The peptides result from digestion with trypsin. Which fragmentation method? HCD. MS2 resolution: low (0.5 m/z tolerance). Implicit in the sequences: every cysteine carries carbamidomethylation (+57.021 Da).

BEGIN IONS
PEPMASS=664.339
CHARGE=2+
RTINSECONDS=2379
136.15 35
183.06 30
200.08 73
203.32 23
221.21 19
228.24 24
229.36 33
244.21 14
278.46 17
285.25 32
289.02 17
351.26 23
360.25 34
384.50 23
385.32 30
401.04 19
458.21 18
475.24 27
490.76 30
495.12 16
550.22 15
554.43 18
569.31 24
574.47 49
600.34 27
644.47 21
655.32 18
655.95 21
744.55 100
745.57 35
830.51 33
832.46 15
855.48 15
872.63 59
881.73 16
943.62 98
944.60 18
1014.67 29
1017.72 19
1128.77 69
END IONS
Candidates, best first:
#1 AQNAAQGIVDAGGR (firm)
Modifications: none | Formula: C53H90N20O20 | Monoisotopic mass: 1326.6640 Da | Backbone bonds with an ion: 8 of 13 | Neutral mass: 1326.663 Da
Ions assigned: b2 = 200.08 | y4 = 360.25 | b4 = 385.32 | y5 = 475.24 | y6 = 574.47 | p-H2O++ = 655.32 | y8 = 744.55 | y8 isotope = 745.57 | y9-NH3 = 855.48 | y9 = 872.63 | y10 = 943.62 | y10 isotope = 944.60 | y11 = 1014.67 | y12 = 1128.77